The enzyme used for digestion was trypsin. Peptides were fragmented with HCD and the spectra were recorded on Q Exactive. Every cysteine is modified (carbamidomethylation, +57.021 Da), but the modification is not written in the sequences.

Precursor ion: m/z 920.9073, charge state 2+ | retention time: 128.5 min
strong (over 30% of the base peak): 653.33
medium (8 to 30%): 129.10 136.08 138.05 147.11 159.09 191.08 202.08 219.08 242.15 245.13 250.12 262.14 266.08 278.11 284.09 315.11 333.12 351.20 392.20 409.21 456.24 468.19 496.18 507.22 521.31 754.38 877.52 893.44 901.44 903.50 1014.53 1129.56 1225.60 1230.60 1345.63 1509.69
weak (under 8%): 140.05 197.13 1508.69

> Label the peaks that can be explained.
147.11 is y1 | 262.14 is y2 | 409.21 is y3 | 653.33 is y5 | 754.38 is y6 | 901.44 is y7 | 1014.53 is y8 | 1129.56 is y9 | 1230.60 is y10 | 1345.63 is y11 | 1508.69 is y12 | 219.08 is b2 | 333.12 is b3 | 496.18 is b4 | 129.10 is y1-H2O | 315.11 is b3-H2O | 191.08 is a2 | 468.19 is a4 | 202.08 is internal-SN | 245.13 is internal-PF | 250.12 is internal-NY-CO | 278.11 is internal-NY | 392.20 is internal-PFF | 507.22 is internal-PFFD | 136.08 is imm(Y) | 1509.69 is y12 13C

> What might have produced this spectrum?
MSNYDTDLFTPFFDK (high)

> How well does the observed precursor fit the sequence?
With a calculated m/z of 920.9086, the error comes to -1.4 ppm.

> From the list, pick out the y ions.
y1, y2, y3, y5, y6, y7, y8, y9, y10, y11 and y12.

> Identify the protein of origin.
Alanine--tRNA ligase (NEMVEDRAFT_v1g189992, A7SHU9), residues 254 to 268.

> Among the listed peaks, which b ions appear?
b2, b3 and b4.